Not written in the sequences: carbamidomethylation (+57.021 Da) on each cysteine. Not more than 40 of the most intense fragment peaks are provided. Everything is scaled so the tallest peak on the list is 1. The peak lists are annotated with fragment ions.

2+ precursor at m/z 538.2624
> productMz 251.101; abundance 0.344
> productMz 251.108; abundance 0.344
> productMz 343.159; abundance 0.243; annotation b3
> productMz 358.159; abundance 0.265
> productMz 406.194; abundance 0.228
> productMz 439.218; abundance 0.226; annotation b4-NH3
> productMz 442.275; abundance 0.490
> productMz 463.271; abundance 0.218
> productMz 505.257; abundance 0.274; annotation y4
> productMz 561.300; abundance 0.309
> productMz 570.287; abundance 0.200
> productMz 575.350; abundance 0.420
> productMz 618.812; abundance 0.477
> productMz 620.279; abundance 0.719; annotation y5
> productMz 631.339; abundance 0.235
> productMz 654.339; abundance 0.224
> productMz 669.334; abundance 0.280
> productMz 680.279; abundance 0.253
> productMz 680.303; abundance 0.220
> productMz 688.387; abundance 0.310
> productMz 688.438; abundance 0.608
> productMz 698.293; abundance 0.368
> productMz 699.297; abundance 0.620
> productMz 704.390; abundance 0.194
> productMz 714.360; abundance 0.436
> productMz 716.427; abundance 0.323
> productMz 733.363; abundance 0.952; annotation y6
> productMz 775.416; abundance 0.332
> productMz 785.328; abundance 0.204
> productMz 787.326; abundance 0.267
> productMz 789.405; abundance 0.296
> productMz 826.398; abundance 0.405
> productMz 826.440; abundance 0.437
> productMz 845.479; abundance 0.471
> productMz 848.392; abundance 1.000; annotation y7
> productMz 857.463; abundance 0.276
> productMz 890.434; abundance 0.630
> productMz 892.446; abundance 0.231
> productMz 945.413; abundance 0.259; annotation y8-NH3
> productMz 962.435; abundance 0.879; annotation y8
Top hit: INDLDCLGR
Assignment confidence: near certain
Explained intensity: 29% | Order not fixed by the main ion series: C6-R9

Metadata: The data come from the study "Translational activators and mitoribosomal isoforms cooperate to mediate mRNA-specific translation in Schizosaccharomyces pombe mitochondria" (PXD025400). Species: Schizosaccharomyces pombe 927. Conditions of this sample: material: mitochondria; extract: anti-cMyc immunoprecipitate. Cleaved with trypsin. Source instrument: timsTOF Pro.